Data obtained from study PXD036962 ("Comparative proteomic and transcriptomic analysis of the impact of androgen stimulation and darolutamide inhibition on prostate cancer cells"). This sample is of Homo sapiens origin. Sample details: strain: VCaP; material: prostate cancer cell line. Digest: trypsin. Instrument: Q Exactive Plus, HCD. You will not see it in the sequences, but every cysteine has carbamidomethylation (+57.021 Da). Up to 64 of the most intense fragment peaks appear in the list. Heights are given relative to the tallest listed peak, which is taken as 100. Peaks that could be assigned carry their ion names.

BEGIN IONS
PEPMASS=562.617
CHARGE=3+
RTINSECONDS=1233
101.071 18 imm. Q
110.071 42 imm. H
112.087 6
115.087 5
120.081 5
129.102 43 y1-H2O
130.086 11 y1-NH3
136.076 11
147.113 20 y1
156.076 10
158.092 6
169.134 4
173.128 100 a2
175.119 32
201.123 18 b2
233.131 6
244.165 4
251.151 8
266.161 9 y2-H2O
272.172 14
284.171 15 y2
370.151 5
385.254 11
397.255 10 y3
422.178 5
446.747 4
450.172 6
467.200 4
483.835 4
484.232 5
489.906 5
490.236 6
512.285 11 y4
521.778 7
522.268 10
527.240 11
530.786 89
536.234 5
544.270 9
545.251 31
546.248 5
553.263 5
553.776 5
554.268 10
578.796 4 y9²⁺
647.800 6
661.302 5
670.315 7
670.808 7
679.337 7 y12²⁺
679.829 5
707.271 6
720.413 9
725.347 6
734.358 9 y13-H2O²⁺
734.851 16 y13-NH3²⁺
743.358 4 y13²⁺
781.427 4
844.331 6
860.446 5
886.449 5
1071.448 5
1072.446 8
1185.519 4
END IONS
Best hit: TVQGSGHQEHIN[Deamidated]IHK
Chance of being right: 98%
Chemical formula: C71H112N24O24; Bonds covered: 7 of 14; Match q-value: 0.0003; Protein: Src substrate cortactin (CTTN, Q14247); Species: Homo sapiens; Order not fixed by the main ion series: T1-V2, G4-G6, H7-I11